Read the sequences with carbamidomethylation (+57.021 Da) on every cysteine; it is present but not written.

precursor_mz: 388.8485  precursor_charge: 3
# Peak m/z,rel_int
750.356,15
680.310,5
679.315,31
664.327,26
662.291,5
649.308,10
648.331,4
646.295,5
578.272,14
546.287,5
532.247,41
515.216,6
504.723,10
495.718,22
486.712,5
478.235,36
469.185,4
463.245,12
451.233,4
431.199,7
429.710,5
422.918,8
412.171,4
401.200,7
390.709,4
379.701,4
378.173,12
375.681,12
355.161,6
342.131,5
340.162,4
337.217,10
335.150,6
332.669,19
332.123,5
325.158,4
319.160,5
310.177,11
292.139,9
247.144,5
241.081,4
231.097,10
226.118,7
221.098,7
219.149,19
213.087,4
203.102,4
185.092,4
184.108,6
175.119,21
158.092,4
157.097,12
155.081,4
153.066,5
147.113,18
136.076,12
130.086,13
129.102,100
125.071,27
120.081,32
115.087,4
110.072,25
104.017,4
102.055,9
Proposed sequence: GVEETADKCR 0.99
Calculated monoisotopic mass: 1163.5241 Da
Share of listed intensity explained: 34%
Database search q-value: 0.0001
Source protein: 17-beta-hydroxysteroid dehydrogenase 13 (Hsd17b13, Q8VCR2)
Residues: 72-81
Taxon: Mus musculus
Precursor neutral mass: 1163.524 Da
Annotated peaks:
175.119,y1
335.150,y2
463.245,y3
578.272,y4
649.308,y5
325.158,y5++
750.356,y6
375.681,y6++
504.723,y8++
157.097,b2
495.718,b9++
158.092,y1-NH3
431.199,y7-H2O++
486.712,b9-H2O++
129.102,a2
102.055,immonium E

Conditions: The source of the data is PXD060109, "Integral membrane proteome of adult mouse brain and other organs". The origin of the sample is Mus musculus. Conditions of this sample: genotype: wild type; material: intestine; extract: integral membrane fraction (carbonate-extracted); time: adult. Proteins were subjected to digestion with trypsin.